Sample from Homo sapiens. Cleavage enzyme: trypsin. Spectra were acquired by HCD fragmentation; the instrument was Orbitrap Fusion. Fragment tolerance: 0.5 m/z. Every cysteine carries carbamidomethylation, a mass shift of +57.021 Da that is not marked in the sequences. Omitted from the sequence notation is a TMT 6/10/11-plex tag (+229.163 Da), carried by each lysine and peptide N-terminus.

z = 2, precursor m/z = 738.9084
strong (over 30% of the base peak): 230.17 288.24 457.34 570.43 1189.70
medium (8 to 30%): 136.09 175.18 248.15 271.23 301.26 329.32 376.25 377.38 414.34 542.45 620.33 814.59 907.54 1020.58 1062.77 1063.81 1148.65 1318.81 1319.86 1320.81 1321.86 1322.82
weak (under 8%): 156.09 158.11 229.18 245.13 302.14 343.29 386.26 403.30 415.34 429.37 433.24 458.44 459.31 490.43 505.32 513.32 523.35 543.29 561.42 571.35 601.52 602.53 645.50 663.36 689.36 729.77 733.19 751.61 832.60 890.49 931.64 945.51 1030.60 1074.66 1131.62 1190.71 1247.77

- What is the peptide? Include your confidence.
  VQLPFMEDLR
Estimated probability: 99%

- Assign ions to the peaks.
  175.18 y1, 288.24 y2, 403.30 y3, 663.36 y5, 907.54 y7, 1020.58 y8, 1148.65 y9, 329.32 b1, 457.34 b2, 570.43 b3, 814.59 b5, 945.51 b6, 1074.66 b7, 1189.70 b8, 158.11 y1-NH3, 271.23 y2-NH3, 386.26 y3-NH3, 645.50 y5-H2O, 890.49 y7-NH3, 1131.62 y9-NH3, 301.26 a1, 429.37 a2, 542.45 a3, 458.44 b2 isotope, 571.35 b3 isotope, 1190.71 b8 isotope